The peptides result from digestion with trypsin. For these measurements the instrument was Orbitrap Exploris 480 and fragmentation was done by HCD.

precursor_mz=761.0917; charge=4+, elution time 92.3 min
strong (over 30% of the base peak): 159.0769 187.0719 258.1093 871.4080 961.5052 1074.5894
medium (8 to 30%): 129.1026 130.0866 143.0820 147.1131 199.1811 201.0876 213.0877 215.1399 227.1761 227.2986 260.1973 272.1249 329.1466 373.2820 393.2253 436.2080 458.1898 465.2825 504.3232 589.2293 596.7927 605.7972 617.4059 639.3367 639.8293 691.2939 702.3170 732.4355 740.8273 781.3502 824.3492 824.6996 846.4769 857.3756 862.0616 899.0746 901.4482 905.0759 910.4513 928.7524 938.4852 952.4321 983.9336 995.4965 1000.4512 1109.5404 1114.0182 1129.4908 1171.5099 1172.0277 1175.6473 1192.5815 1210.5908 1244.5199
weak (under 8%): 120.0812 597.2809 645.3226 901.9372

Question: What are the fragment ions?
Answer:
ion	m/z
y3	393.2253
y7	871.4080
y7^2+	436.2080
y8	1000.4512
y9	1129.4908
y10	1244.5199
y11^2+	691.2939
y12^2+	740.8273
y16^2+	983.9336
y18^2+	1114.0182
y21^3+	862.0616
y22^3+	905.0759
y23^3+	928.7524
y24^3+	952.4321
b2	187.0719
b3	258.1093
b4	329.1466
b5	458.1898
b14^2+	781.3502
a2	159.0769
int AA	143.0820
int AE	201.0876
int AAE	272.1249
imm. F	120.0812

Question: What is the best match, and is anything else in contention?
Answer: DAAAELEDFIKQDDVHDEEPEHDAFR
Assignment confidence: almost certain